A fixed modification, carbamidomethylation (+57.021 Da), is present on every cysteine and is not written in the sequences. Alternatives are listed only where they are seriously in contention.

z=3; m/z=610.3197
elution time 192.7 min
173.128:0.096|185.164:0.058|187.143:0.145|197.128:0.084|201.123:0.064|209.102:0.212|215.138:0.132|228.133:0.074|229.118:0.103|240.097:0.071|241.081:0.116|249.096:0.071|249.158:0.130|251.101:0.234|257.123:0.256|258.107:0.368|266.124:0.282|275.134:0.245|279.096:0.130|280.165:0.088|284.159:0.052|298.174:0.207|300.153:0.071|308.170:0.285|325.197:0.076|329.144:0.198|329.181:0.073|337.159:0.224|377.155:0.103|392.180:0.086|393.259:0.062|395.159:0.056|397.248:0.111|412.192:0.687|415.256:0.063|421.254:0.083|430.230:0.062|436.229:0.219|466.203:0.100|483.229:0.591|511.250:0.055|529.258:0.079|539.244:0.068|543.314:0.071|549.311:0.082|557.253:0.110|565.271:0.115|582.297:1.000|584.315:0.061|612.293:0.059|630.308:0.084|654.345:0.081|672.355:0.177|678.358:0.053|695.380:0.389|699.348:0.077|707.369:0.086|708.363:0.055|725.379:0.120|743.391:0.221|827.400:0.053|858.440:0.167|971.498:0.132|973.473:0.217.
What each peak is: {"y2": 275.134, "y3": 412.192, "y4": 483.229, "y5": 582.297, "y6": 695.380, "y7": 858.440, "y8": 973.473, "b2": 215.138, "b4": 415.256, "b5": 543.314, "b6": 672.355, "b7": 743.391, "b9": 971.498, "y2-H2O": 257.123, "y2-NH3": 258.107, "y4-NH3": 466.203, "y5-NH3": 565.271, "y6-NH3": 678.358, "b2-H2O": 197.128, "b3-H2O": 298.174, "b6-H2O": 654.345, "b7-H2O": 725.379, "a2": 187.143, "internal TV-CO": 173.128, "internal TV": 201.123, "internal AH": 209.102, "internal VQ": 228.133, "internal ID": 229.118, "internal DY-CO": 251.101, "internal HQ": 266.124, "internal DY": 279.096, "internal AID": 300.153, "internal VAH": 308.170, "internal QEA": 329.144, "internal TVQ": 329.181, "internal AHQ": 337.159, "internal IDY": 392.180, "internal IVAH": 421.254, "internal TTVQ": 430.230, "internal VAHQ": 436.229}
Top hit: ITTVQEAIDYIVAHQQ 99%
Formula: C81H129N21O27
Monoisotopic mass: 1827.9367 Da
Mass error: +0.3 ppm
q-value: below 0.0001
Protein's organism: Pseudomonas aeruginosa
Observed mass: 1827.937 Da

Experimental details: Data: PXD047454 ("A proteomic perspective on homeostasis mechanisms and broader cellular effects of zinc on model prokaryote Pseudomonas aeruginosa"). The sample under study is from Pseudomonas aeruginosa PAO1. Sample conditions: material: cells; medium: M9 minimal medium; time: 16 h (mid-log phase). Peptides were produced with trypsin as the protease. Spectra were acquired on Q Exactive.